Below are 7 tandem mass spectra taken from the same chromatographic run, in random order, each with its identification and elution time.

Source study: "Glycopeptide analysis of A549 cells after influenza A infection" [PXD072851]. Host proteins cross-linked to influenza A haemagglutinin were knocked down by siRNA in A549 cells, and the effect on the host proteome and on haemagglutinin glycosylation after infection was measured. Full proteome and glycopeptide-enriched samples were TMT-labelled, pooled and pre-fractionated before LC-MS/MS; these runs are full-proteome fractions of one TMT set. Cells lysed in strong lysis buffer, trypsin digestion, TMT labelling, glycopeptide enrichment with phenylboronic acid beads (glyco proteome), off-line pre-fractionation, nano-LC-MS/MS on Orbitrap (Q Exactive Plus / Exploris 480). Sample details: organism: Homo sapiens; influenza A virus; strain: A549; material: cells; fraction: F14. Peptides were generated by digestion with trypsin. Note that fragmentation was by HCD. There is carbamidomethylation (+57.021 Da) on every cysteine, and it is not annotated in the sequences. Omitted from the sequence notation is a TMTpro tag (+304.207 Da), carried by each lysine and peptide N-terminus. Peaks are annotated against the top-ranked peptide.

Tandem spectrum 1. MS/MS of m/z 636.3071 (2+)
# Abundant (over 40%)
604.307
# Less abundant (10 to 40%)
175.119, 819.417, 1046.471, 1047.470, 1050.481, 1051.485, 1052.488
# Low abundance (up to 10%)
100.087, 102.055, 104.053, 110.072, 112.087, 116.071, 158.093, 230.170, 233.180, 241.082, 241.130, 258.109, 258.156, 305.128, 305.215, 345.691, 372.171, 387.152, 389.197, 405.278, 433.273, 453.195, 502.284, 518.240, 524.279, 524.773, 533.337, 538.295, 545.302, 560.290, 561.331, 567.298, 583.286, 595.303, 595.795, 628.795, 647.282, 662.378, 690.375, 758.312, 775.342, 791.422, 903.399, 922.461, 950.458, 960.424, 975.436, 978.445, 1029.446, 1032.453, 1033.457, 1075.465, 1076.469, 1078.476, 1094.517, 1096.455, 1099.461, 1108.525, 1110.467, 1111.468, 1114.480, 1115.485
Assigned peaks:
175.119,y(1) +R
453.195,y(3) +MM(+15.99)
433.273,b(1) +Q
561.331,b(2) +Q
690.375,b(3) +E
819.417,b(4) +E
950.458,b(5) +M
158.093,y(1)-NH3
258.156,y(2)-CH4SO
305.128,y(2)-NH3
389.197,y(3)-CH4SO
518.240,y(4)-CH4SO
647.282,y(5)-CH4SO
775.342,y(6)-CH4SO
405.278,a(1)
533.337,a(2)
662.378,a(3)
791.422,a(4)
922.461,a(5)
604.307,p-CH4SO++
102.055,imm(E)
104.053,imm(M)
112.087,imm(R-NH3)
305.215,cleaved tag
Potential peptides:
* QQEEMM(+15.99)R (confidence 99%)
tR = 16.1 min

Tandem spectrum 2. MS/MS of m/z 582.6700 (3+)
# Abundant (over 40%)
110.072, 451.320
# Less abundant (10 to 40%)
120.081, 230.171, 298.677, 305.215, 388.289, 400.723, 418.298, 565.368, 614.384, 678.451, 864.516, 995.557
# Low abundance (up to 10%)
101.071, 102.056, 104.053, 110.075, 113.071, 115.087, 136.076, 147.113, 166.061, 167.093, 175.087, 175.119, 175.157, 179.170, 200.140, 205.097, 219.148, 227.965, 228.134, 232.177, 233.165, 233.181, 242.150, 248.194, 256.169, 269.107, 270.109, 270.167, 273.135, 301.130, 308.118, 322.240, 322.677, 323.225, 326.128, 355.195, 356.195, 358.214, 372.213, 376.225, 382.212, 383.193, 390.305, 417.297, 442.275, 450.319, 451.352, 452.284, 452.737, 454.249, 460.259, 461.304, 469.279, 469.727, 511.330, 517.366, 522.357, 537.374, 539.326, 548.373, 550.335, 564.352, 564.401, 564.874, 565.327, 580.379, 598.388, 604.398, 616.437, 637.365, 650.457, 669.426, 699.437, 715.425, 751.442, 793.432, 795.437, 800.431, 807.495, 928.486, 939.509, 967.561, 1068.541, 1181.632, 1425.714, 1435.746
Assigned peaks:
451.320,y(1) +K
614.384,y(2) +Y
751.442,y(3) +H
376.225,y(3)++
939.509,y(5) +GM
1068.541,y(6) +E
1181.632,y(7) +L
418.298,b(1) +L
565.368,b(2) +F
678.451,b(3) +L
807.495,b(4) +E
864.516,b(5) +G
995.557,b(6) +M
390.305,a(1)
537.374,a(2)
650.457,a(3)
967.561,a(6)
269.107,int. MH
273.135,int. HY-CO
301.130,int. HY
326.128,int. GMH
102.056,imm(E)
104.053,imm(M)
110.072,imm(H)
120.081,imm(F)
136.076,imm(Y)
305.215,cleaved tag
Potential peptides:
* LFLEGMHYK (confidence 99%)
tR = 87.1 min

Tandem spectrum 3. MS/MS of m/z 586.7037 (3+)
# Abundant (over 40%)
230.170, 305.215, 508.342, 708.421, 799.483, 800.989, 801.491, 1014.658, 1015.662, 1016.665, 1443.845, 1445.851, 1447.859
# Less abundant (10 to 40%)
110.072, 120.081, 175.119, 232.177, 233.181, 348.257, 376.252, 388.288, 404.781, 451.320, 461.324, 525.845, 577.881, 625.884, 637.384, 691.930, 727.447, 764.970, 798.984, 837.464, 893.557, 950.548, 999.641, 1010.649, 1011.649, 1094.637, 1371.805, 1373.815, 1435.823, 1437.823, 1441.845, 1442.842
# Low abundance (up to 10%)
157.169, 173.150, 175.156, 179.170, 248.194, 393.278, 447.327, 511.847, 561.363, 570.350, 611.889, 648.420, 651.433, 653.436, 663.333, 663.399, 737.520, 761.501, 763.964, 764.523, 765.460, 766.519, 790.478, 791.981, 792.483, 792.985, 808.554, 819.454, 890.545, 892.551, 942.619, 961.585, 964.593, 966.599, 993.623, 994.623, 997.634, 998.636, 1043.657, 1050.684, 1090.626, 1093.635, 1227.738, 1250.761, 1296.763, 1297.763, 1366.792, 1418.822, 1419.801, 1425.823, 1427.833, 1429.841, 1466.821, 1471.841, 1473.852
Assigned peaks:
451.320,y(1) +K
508.342,y(2) +G
637.384,y(3) +E
708.421,y(4) +A
837.464,y(5) +E
950.548,y(6) +L
691.930,y(7)++ +K
376.252,b(1) +A
808.554,b(2) +K
404.781,b(2)++
461.324,b(3)++ +L
1050.684,b(4) +E
525.845,b(4)++
561.363,b(5)++ +A
1250.761,b(6) +E
625.884,b(6)++
819.454,y(5)-H2O
348.257,a(1)
305.215,cleaved tag
Potential peptides:
* AKLEAEGK (confidence 99%)
tR = 38.0 min

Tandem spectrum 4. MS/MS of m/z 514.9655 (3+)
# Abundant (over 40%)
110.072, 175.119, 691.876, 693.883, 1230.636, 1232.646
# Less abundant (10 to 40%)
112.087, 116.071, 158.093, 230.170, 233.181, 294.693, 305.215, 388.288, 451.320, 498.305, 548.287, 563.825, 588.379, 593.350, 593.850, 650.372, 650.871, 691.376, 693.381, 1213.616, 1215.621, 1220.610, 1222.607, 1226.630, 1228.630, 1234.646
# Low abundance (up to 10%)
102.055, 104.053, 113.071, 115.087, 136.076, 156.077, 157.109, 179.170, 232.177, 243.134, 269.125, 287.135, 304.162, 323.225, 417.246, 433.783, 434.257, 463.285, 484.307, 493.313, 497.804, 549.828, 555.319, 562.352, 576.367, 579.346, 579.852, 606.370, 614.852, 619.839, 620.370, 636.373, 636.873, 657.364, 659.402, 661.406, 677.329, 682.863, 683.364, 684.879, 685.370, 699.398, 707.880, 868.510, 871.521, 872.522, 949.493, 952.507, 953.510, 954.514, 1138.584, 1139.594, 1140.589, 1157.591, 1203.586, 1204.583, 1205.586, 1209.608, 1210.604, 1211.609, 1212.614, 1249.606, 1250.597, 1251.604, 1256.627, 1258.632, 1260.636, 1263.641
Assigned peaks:
175.119,y(1) +R
304.162,y(2) +E
417.246,y(3) +L
548.287,y(4) +M
677.329,y(5) +E
555.319,y(6)++ +K
434.257,b(1) +E
433.783,b(2)++ +K
498.305,b(3)++ +E
563.825,b(4)++ +M
620.370,b(5)++ +L
157.109,y(1)-H2O
158.093,y(1)-NH3
287.135,y(2)-NH3
102.055,imm(E)
104.053,imm(M)
112.087,imm(R-NH3)
305.215,cleaved tag
Potential peptides:
* EKEMLER (confidence 99%)
tR = 33.8 min

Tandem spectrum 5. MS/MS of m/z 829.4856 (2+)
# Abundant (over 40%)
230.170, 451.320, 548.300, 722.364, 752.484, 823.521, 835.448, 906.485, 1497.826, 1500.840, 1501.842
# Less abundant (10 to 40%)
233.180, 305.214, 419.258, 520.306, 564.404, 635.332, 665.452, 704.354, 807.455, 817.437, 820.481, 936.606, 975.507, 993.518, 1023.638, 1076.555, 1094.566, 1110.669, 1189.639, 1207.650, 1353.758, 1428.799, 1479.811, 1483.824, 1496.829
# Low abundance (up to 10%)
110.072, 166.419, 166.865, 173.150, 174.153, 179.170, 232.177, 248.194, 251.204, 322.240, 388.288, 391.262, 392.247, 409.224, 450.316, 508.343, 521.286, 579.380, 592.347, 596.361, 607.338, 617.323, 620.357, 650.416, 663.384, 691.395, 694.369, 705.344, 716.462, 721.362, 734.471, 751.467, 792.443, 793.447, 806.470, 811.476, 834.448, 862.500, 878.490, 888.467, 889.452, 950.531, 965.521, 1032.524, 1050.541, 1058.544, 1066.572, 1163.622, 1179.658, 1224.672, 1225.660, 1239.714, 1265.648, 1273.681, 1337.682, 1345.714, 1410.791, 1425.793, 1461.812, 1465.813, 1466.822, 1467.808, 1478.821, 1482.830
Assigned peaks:
451.320,y(1) +K
564.404,y(2) +L
665.452,y(3) +T
752.484,y(4) +S
823.521,y(5) +A
936.606,y(6) +L
1023.638,y(7) +S
1110.669,y(8) +S
1239.714,y(9) +E
620.357,y(9)++
419.258,b(1) +N
548.300,b(2) +E
635.332,b(3) +S
722.364,b(4) +S
835.448,b(5) +L
906.485,b(6) +A
993.518,b(7) +S
1094.566,b(8) +T
1207.650,b(9) +L
734.471,y(4)-H2O
617.323,b(3)-H2O
704.354,b(4)-H2O
705.344,b(4)-NH3
817.437,b(5)-H2O
888.467,b(6)-H2O
889.452,b(6)-NH3
975.507,b(7)-H2O
1076.555,b(8)-H2O
1189.639,b(9)-H2O
391.262,a(1)
520.306,a(2)
607.338,a(3)
694.369,a(4)
807.455,a(5)
878.490,a(6)
965.521,a(7)
1066.572,a(8)
1179.658,a(9)
820.481,p-H2O++
305.214,cleaved tag
Potential peptides:
* NESSLASTLK (confidence 99%)
tR = 56.4 min

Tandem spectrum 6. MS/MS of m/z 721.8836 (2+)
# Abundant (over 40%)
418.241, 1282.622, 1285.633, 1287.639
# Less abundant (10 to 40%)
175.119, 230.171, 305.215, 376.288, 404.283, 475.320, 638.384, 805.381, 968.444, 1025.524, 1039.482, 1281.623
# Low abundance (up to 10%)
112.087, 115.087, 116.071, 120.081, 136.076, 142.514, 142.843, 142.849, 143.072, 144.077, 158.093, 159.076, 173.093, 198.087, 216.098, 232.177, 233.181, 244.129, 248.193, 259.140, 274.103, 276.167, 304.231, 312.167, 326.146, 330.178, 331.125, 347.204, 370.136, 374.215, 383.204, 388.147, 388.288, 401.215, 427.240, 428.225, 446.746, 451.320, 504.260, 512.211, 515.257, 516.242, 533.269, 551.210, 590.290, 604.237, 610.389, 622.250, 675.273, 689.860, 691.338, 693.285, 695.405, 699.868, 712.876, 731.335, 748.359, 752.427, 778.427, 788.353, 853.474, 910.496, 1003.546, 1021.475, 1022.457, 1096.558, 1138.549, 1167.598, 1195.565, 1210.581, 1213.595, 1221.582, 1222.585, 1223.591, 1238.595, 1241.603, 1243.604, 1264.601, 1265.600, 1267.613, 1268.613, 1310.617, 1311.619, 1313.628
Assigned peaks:
175.119,y(1) +R
276.167,y(2) +T
347.204,y(3) +A
418.241,y(4) +A
533.269,y(5) +D
590.290,y(6) +G
691.338,y(7) +T
748.359,y(8) +G
805.381,y(9) +G
968.444,y(10) +Y
1039.482,y(11) +A
404.283,b(1) +V
475.320,b(2) +A
638.384,b(3) +Y
695.405,b(4) +G
752.427,b(5) +G
853.474,b(6) +T
910.496,b(7) +G
1025.524,b(8) +D
1096.558,b(9) +A
1167.598,b(10) +A
158.093,y(1)-NH3
259.140,y(2)-NH3
330.178,y(3)-NH3
401.215,y(4)-NH3
515.257,y(5)-H2O
516.242,y(5)-NH3
731.335,y(8)-NH3
788.353,y(9)-NH3
1021.475,y(11)-H2O
1022.457,y(11)-NH3
376.288,a(1)
610.389,a(3)
712.876,p-H2O++
159.076,int. GT
173.093,int. AT
198.087,int. GGT-H2O
216.098,int. GGT
244.129,int. AAT
274.103,int. TGD
331.125,int. GTGD
112.087,imm(R-NH3)
136.076,imm(Y)
305.215,cleaved tag
Potential peptides:
* VAYGGTGDAATR (confidence 99%)
tR = 25.3 min

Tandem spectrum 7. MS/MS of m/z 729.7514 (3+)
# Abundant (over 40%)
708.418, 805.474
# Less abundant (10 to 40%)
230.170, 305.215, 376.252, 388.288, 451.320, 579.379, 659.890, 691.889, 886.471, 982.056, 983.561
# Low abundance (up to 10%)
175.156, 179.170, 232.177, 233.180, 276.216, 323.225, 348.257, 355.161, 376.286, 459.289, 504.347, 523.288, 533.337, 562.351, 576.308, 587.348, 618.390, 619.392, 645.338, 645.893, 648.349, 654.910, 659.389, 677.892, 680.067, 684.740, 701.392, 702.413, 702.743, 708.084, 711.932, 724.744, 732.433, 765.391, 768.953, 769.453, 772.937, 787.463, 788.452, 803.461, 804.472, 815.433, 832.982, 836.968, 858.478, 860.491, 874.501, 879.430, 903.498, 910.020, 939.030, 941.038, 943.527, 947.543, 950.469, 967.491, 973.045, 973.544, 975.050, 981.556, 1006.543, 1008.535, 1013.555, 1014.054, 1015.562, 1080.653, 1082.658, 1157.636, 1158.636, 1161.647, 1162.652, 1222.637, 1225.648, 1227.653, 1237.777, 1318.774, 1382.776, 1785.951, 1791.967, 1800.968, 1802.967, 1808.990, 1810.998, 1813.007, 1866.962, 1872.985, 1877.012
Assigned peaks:
451.320,y(1) +K
579.379,y(2) +Q
708.418,y(3) +E
805.474,y(4) +P
1237.777,y(5) +K
619.392,y(5)++
654.910,y(6)++ +A
711.932,y(7)++ +N
768.953,y(8)++ +N
832.982,y(9)++ +Q
376.252,b(1) +A
523.288,b(2) +M(+15.99)
765.391,b(4) +QN
879.430,b(5) +N
950.469,b(6) +A
1382.776,b(7) +K
691.889,b(7)++
562.351,y(2)-NH3
787.463,y(4)-H2O
788.452,y(4)-NH3
459.289,b(2)-CH4SO
587.348,b(3)-CH4SO
701.392,b(4)-CH4SO
815.433,b(5)-CH4SO
886.471,b(6)-CH4SO
1318.774,b(7)-CH4SO
348.257,a(1)
355.161,int. PEQ
618.390,int. NAK
732.433,int. NNAK
305.215,cleaved tag
769.453,y(8)++ 13C
Potential peptides:
* AM(+15.99)QNNAKPEQK (confidence 99%)
tR = 21.7 min